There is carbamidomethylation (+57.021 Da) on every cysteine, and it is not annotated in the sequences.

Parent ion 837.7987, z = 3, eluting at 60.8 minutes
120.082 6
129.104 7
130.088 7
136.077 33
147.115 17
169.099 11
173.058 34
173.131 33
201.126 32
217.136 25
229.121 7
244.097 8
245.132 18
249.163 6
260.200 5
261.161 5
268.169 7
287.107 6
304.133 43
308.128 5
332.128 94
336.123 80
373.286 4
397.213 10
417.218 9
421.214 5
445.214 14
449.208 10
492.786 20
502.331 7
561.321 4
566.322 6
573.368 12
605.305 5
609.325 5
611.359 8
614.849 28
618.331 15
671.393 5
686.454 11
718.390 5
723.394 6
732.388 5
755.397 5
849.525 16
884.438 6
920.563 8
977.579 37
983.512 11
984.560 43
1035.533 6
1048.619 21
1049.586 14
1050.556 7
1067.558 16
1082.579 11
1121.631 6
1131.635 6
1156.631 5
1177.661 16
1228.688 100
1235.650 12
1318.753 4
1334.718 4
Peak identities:
  147.12 y1
  260.20 y2
  373.29 y3
  502.33 y4
  573.37 y5
  686.45 y6
  849.53 y7
  920.56 y8
  977.58 y9
  1048.62 y10
  1177.66 y11
  201.13 b2
  1067.56 b11
  1235.65 b13
  618.33 b13^2+
  1334.72 b14
  732.39 b15^2+
  129.10 y1-H2O
  130.09 y1-NH3
  609.33 b13-H2O^2+
  173.13 a2
  268.17 internal-PAV
  397.21 internal-PAVE
  136.08 imm(Y)
Possible peptides:
* TVISNIHSGGTPAVEAGAYIAELIK	confident, 99%
Formula: C112H183N29O36; Calculated mass: 2510.3381 Da; Precursor mass error: +14.4 ppm; Bond coverage: 14 of 24; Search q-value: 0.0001; Organism: Carnobacterium maltaromaticum; Neutral mass: 2510.374 Da

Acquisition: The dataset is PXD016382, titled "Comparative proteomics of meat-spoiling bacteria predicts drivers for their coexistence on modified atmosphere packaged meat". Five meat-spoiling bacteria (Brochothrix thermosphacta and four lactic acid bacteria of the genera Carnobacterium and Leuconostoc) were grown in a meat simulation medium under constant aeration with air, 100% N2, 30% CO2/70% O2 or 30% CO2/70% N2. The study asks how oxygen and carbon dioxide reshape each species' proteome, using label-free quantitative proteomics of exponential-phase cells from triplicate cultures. Sample details: material: bacterial cells; medium: meat simulation medium; time: exponential growth phase. Digestion: trypsin. Data were collected with HCD fragmentation on Q Exactive HF-X.